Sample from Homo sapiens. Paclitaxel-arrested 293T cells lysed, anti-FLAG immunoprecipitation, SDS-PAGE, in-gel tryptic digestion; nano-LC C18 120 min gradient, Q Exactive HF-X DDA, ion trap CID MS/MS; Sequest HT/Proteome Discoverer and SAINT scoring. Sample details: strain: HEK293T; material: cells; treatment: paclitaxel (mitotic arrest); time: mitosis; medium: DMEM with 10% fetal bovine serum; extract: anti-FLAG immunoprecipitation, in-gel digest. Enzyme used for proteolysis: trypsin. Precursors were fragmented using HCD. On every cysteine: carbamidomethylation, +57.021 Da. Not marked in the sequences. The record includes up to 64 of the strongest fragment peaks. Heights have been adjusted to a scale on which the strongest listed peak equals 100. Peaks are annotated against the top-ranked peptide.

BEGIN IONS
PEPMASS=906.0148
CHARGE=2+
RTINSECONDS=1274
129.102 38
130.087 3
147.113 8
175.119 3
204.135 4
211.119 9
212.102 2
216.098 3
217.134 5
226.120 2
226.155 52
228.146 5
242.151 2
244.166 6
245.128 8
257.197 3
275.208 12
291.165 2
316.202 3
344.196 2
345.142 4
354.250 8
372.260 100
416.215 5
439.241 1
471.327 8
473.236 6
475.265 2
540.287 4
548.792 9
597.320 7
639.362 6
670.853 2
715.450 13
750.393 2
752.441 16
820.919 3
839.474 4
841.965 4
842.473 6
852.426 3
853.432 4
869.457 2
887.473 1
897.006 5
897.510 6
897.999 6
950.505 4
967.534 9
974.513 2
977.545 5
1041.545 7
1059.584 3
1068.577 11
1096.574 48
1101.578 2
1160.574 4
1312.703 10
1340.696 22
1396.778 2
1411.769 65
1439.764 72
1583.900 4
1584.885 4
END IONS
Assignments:
| m/z | ion |
|---|---|
| 147.113 | y(1) +K |
| 275.208 | y(2) +K |
| 372.260 | y(3) +P |
| 471.327 | y(4) +V |
| 715.450 | y(6) +PF |
| 1059.584 | y(9) +SQE |
| 228.146 | b(2) +AR |
| 439.241 | b(4) +PN |
| 540.287 | b(5) +T |
| 639.362 | b(6) +V |
| 752.441 | b(7) +I |
| 839.474 | b(8) +S |
| 967.534 | b(9) +Q |
| 1096.574 | b(10) +E |
| 548.792 | b(10)++ |
| 597.320 | b(11)++ +P |
| 1340.696 | b(12) +F |
| 670.853 | b(12)++ |
| 1439.764 | b(13) +V |
| 129.102 | y(1)-H2O |
| 130.087 | y(1)-NH3 |
| 257.197 | y(2)-H2O |
| 354.250 | y(3)-H2O |
| 211.119 | b(2)-NH3 |
| 950.505 | b(9)-NH3 |
| 475.265 | b(9)-H2O++ |
| 1068.577 | a(10) |
| 1312.703 | a(12) |
| 1411.769 | a(13) |
| 897.006 | parent-H2O++ |
| 212.102 | int. PN |
| 216.098 | int. NT |
| 217.134 | int. PF-CO |
| 226.155 | int. PK |
| 245.128 | int. PF |
| 344.196 | int. PFV |
| 345.142 | int. SQE |
| 473.236 | int. EPFV |
| 897.510 | parent-H2O++ 13C |
Peptide: ARPNTVISQEPFVPKK - very high, 99%
Modified residues: none
Elemental formula: C82H135N23O23
Theoretical neutral mass: 1810.0101 Da
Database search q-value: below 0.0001
Source protein: Targeting protein for Xklp2 (TPX2, Q9ULW0)
Location: 627-642
Organism: Homo sapiens
Precursor neutral mass: 1810.015 Da